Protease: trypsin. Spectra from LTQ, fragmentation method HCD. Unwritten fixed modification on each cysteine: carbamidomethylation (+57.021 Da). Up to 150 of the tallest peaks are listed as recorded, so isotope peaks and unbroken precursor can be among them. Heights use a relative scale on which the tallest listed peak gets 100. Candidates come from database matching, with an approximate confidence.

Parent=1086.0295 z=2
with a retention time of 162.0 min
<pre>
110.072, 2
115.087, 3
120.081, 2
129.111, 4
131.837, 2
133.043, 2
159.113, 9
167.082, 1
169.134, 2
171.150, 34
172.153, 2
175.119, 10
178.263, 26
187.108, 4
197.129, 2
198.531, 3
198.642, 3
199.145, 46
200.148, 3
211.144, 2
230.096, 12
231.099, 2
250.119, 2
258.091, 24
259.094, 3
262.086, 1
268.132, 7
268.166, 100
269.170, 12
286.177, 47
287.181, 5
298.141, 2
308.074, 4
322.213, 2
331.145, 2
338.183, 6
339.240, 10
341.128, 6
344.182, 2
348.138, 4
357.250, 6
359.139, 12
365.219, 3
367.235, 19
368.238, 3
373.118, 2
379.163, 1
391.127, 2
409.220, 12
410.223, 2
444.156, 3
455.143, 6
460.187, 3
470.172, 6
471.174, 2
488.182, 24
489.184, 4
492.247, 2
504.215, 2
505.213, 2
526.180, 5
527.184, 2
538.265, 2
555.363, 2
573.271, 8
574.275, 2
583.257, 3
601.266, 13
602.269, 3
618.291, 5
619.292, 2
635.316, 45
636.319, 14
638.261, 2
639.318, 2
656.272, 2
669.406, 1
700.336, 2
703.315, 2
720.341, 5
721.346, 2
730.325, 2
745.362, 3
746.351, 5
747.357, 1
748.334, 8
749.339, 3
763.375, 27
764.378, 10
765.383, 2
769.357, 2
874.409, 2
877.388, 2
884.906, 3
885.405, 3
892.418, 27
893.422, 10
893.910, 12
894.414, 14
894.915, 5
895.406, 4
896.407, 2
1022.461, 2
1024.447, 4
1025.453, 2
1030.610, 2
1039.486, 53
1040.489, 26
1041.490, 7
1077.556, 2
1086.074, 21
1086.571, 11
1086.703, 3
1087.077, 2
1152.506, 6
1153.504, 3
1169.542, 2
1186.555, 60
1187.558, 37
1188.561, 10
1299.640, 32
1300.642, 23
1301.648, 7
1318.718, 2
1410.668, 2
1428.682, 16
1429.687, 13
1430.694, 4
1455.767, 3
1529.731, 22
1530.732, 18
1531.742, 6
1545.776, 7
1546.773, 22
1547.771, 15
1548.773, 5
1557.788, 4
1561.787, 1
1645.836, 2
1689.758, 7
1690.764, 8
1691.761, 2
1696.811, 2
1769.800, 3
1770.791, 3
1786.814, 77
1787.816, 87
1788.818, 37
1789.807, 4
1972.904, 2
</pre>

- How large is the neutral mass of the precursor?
  From (m/z − 1.00728) × 2 we get 2170.044 Da.

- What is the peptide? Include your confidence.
  VVSVPCTELFFEQPEAYR, 0.99

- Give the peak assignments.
  268.166 → b3-H2O
1787.816 → y14 M+1
1786.814 → y14
1186.555 → y9
1039.486 → y8
286.177 → b3
199.145 → b2
635.316 → y5
1788.818 → y14 M+2
1187.558 → y9 M+1
171.150 → a2
1299.640 → y10
892.418 → y7
763.375 → y6
1040.489 → y8 M+1
258.091 → int. PC
488.182 → int. PCTE
1300.642 → y10 M+1
1529.731 → y12
367.235 → b4-H2O
1530.732 → y12 M+1
1428.682 → y11
636.319 → y5 M+1
894.414 → y14²⁺ M+1
1429.687 → y11 M+1
601.266 → int. PCTEL
359.139 → int. PCT
269.170 → b3-H2O M+1
409.220 → y3
893.910 → y14²⁺
230.096 → int. PC-CO
893.422 → y7 M+1
764.378 → y6 M+1
175.119 → y1
1188.561 → y9 M+2
159.113 → int. VS-CO
748.334 → int. PCTELF
1690.764 → y13 M+1
1689.758 → y13
1041.490 → y8 M+2
1301.648 → y10 M+2
341.128 → int. PCT-H2O
338.183 → y2
1531.742 → y12 M+2
287.181 → b3 M+1
618.291 → y5-NH3
746.351 → y6-NH3
894.915 → y14²⁺ M+2
489.184 → int. PCTE M+1
1789.807 → y14 M+3
187.108 → int. VS
1430.694 → y11 M+2
200.148 → b2 M+1
885.405 → y14-H2O²⁺ M+1
749.339 → int. PCTELF M+1
745.362 → y6-H2O
884.906 → y14-H2O²⁺
602.269 → int. PCTEL M+1
259.094 → int. PC M+1
1770.791 → y14-NH3 M+1
368.238 → b4-H2O M+1
1769.800 → y14-NH3
344.182 → int. TEL
391.127 → int. CTE
197.129 → int. VP
231.099 → int. TE
169.134 → int. VP-CO
504.215 → int. CTEL
120.081 → immonium F
172.153 → a2 M+1
1691.761 → y13 M+2
1410.668 → y11-H2O
538.265 → y4
1022.461 → y8-NH3
410.223 → y3 M+1
298.141 → int. PEA
874.409 → y7-H2O
373.118 → int. CTE-H2O
133.043 → immonium C(cam)
619.292 → y5-NH3 M+1
765.383 → y6 M+2
1972.904 → y16
262.086 → int. CT
747.357 → y6-NH3 M+1

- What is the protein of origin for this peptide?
  Transketolase (tkt, Q2K4I5), residues 566 to 583.

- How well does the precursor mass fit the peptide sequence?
  m/z calculated: 1086.0275. Resulting error: +1.8 ppm.

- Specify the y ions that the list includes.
  y1, y2, y3, y4, y5, y6, y7, y8, y9, y10, y11, y12, y13, y14 and y16.

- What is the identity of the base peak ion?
  The peak at m/z 268.166 is assigned to b3-H2O, which represents the first 3 residues (VVS), charge 1+ after loss of water.